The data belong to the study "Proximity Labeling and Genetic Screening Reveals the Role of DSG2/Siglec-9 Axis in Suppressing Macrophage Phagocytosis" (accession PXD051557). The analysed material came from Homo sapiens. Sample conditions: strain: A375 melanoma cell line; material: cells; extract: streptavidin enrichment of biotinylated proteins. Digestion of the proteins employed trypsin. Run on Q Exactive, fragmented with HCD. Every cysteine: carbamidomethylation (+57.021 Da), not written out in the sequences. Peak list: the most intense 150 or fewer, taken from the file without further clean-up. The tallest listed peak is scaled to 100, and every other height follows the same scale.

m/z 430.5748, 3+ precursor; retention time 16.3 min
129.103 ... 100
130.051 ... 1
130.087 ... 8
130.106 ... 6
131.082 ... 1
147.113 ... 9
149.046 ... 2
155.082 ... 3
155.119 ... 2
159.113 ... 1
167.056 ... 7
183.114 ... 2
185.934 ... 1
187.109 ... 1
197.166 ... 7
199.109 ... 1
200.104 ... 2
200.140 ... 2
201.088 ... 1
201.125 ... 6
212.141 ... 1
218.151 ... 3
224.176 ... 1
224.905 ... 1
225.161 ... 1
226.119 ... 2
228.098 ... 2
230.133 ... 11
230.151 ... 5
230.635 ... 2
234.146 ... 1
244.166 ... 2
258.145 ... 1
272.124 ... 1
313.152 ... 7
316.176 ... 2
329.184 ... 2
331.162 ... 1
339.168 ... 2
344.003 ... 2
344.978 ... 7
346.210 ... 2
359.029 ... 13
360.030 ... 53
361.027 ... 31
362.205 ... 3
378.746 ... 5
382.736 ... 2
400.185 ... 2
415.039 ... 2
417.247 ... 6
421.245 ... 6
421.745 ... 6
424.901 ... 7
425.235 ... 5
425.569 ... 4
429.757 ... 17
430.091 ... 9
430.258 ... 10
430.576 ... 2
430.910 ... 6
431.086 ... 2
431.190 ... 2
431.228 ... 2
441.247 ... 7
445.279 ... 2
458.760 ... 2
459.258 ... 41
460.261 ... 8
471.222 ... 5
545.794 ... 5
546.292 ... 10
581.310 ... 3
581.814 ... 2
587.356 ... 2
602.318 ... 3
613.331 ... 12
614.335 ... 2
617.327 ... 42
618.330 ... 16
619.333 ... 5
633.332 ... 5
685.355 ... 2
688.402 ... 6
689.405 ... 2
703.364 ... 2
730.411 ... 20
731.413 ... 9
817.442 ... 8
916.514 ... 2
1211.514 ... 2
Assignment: KASSVETKPGASK (very strong)
PTMs: none
Precursor mass error: +3.0 ppm
Share of listed intensity explained: 41%
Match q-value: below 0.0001
Source protein: Histone H1.1 (H1-1, Q02539)
Location: 113-125
Observed mass: 1288.703 Da
Stretches of unproven order: G10-A11
Annotation: 147.113 (y1), 234.146 (y2), 362.205 (y4), 459.258 (y5), 230.133 (y5^2), 587.356 (y6), 688.402 (y7), 817.442 (y8), 916.514 (y9), 458.760 (y9^2), 545.794 (y11^2), 581.310 (y12^2), 200.140 (b2), 602.318 (b6), 703.364 (b7), 129.103 (y1-18), 130.087 (y1-17), 441.247 (y5-18), 183.114 (b2-17), 685.355 (b7-18), 424.901 (precursor-17^3), 430.576 (precursor^3), 226.119 (internal PGA), 313.152 (internal PGAS), 130.106 (y1-18 iso1), 230.635 (y5^2 iso1), 425.235 (precursor-17^3 iso1), 425.569 (precursor-17^3 iso2), 460.261 (y5 iso1), 581.814 (y12^2 iso1), 689.405 (y7 iso1)